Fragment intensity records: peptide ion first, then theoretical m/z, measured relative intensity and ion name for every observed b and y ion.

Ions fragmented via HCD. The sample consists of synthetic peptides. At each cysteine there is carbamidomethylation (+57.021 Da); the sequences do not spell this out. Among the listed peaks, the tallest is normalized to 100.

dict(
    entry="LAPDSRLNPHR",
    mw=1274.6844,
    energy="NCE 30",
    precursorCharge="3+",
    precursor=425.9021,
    mz_array=[175.119,185.128,205.119,312.178,409.231,440.249,497.762,523.274,546.289,581.807,636.358],
    intensity_array=[24,19,2,1,8,100,63,3,87,15,4],
    label=["y1","b2","y3²⁺","y2","y3","y7²⁺","y8²⁺","y4","y9²⁺","y10²⁺","y5"]
)

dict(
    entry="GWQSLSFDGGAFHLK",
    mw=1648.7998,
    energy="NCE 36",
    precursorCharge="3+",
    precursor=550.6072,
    mz_array=[147.113,244.108,260.197,397.256,496.253,672.383,729.404,844.431,991.500,1078.532],
    intensity_array=[62,62,26,39,21,26,38,100,17,25],
    label=["y1","b2","y2","y3","y9²⁺","y6","y7","y8","y9","y10"]
)

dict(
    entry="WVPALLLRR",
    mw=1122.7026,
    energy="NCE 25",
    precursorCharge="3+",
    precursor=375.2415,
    mz_array=[175.119,222.656,279.198,286.155,331.220,335.740,371.258,419.785,444.304,469.319,557.388,670.472,741.509,838.562],
    intensity_array=[3,1,1,3,1,1,3,100,1,10,1,1,1,1],
    label=["y1","y3²⁺","y4²⁺","b2","y2","y5²⁺","y6²⁺","y7²⁺","y3","y8²⁺","y4","y5","y6","y7"]
)

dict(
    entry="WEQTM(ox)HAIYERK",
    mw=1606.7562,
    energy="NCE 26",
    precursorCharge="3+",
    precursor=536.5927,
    mz_array=[147.113,152.111,298.164,303.214,316.129,354.706,390.224,415.169,432.257,444.188,450.687,458.754,507.229,532.271,545.235,582.795,595.320,646.824,708.404,711.346,731.333,779.441,916.500,1063.535],
    intensity_array=[1,1,4,5,30,4,5,8,6,2,10,8,2,9,1,36,41,89,31,100,9,13,5,1],
    label=["y1","y2²⁺","y4²⁺","y2","b2","y5²⁺","y6²⁺","b6²⁺","y3","b3","b7²⁺","y7²⁺","b8²⁺","y8²⁺","b4","y9²⁺","y4","y10²⁺","y5","y11²⁺","b11²⁺","y6","y7","y8"]
)

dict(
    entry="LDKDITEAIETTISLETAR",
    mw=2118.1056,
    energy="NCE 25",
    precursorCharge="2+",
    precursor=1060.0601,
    mz_array=[175.119,472.240,476.246,585.324,676.362,686.372,789.446,815.415,886.452,890.494,946.005,991.542,999.536,1120.584,1128.578,1229.626,1233.668,1304.706,1433.748,1443.758,1534.796,1647.880,1762.907],
    intensity_array=[8,26,13,37,28,11,19,26,40,18,27,39,39,100,24,10,56,62,33,9,82,10,18],
    label=["y1","b4","y4","b5","y6","b6","y7","b7","b8","y8","y17²⁺","y9","b9","y10","b10","b11","y11","y12","y13","b13","y14","y15","y16"]
)

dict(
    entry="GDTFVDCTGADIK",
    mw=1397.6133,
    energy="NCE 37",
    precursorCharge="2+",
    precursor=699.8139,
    mz_array=[147.113,173.056,260.197,274.103,375.224,382.684,421.172,446.261,503.282,520.240,604.330,764.361,879.388,978.456,1125.525,1226.572],
    intensity_array=[37,17,68,85,34,1,10,14,40,3,33,48,100,66,12,1],
    label=["y1","b2","y2","b3","y3","y7²⁺","b4","y4","y5","b5","y6","y7","y8","y9","y10","y11"]
)

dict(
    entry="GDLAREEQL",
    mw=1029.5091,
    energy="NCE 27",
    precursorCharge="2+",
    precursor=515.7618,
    mz_array=[132.102,173.056,260.160,286.140,357.177,386.185,429.738,450.215,513.278,642.321,674.347,745.384,771.363,858.468,899.422],
    intensity_array=[51,16,15,29,8,13,10,72,11,15,24,59,78,19,100],
    label=["y1","b2","y2","b3","b4","b7²⁺","y7²⁺","b8²⁺","b5","b6","y5","y6","b7","y7","b8"]
)

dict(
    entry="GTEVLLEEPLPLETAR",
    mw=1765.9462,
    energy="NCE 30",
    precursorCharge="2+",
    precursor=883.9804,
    mz_array=[159.076,175.119,288.119,347.204,387.187,500.271,613.356,686.383,742.398,871.441,896.520,1025.563,1154.605,1267.689,1380.773],
    intensity_array=[6,8,21,4,20,17,6,19,5,4,100,40,64,46,18],
    label=["b2","y1","b3","y3","b4","b5","b6","y6","b7","b8","y8","y9","y10","y11","y12"]
)

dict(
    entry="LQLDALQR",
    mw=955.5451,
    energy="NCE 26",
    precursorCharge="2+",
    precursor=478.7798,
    mz_array=[175.119,242.150,303.178,355.234,416.262,487.299,602.326,715.410,843.468],
    intensity_array=[16,46,5,6,7,20,25,100,6],
    label=["y1","b2","y2","b3","y3","y4","y5","y6","y7"]
)

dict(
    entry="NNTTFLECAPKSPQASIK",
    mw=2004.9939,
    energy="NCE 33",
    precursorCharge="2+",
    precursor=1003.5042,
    mz_array=[147.113,229.093,260.197,330.141,347.229,643.377,714.879,730.409,955.557,1026.594,1186.625,1315.667,1428.752],
    intensity_array=[14,42,10,10,13,55,13,17,100,21,13,42,14],
    label=["y1","b2","y2","b3","y3","y6","y13²⁺","y7","y9","y10","y11","y12","y13"]
)

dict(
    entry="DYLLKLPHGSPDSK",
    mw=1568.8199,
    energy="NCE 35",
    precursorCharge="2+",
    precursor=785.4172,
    mz_array=[147.113,234.145,279.098,349.172,392.182,412.698,446.225,469.241,505.266,533.257,589.830,590.278,646.372,668.848,727.337,727.904,746.445,824.390,843.497,937.474,1065.569,1124.610,1178.653,1291.737],
    intensity_array=[21,31,100,4,77,3,36,2,11,8,4,30,3,2,21,3,24,77,1,25,20,3,12,2],
    label=["y1","y2","b2","y3","b3","y8²⁺","y4","y9²⁺","b4","y5","y11²⁺","y6","y12²⁺","b12²⁺","y7","y13²⁺","b6","y8","b7","y9","y10","b10","y11","y12"]
)